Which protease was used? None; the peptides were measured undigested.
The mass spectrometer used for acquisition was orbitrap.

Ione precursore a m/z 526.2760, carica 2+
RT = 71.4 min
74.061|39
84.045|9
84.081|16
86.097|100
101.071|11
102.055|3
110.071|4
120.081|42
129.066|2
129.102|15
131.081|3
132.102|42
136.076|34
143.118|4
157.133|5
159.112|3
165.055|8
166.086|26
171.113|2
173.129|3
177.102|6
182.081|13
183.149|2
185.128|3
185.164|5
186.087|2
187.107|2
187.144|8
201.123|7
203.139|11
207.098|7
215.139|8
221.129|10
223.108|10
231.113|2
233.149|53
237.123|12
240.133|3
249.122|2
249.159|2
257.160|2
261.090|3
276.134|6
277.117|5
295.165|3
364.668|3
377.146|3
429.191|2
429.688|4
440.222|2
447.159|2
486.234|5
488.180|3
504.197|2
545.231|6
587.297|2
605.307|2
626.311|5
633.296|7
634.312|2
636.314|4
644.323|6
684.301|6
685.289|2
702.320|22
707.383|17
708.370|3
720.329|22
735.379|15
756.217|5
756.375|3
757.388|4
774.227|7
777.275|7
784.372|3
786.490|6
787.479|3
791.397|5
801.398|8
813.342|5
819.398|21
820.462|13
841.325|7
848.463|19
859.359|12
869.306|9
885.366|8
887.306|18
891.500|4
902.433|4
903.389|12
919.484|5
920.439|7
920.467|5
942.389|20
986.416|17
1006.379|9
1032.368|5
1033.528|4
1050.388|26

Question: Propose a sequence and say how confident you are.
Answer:
1) KQNDFSVTL - 99%

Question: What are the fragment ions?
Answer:
* 132.10 = y1+
* 233.15 = y2+
* 257.16 = b2+
* 486.23 = b4+
* 633.30 = b5+
* 720.33 = b6+
* 819.40 = b7+
* 920.44 = b8+
* 215.14 = y2-H2O+
* 240.13 = b2-NH3+
* 702.32 = b6-H2O+
* 801.40 = b7-H2O+
* 902.43 = b8-H2O+
* 605.31 = a5+
* 377.15 = internal NDF
* 74.06 = immonium T
* 84.05 = immonium Q-NH3
* 84.08 = immonium K-NH3
* 86.10 = immonium L/I
* 101.07 = immonium Q
* 120.08 = immonium F

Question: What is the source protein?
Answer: DNA polymerase zeta catalytic subunit (REV3L, O60673), residues 310 to 318.

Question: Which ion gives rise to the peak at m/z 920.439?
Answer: The annotation at m/z 920.439 is b8+, which stands for the first 8 residues (KQNDFSVT), charge 1+.

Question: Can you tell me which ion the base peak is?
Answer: The peak at m/z 86.097 belongs to immonium L/I, i.e. the immonium ion of leucine or isoleucine.

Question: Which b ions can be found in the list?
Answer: b2, b4, b5, b6, b7 and b8.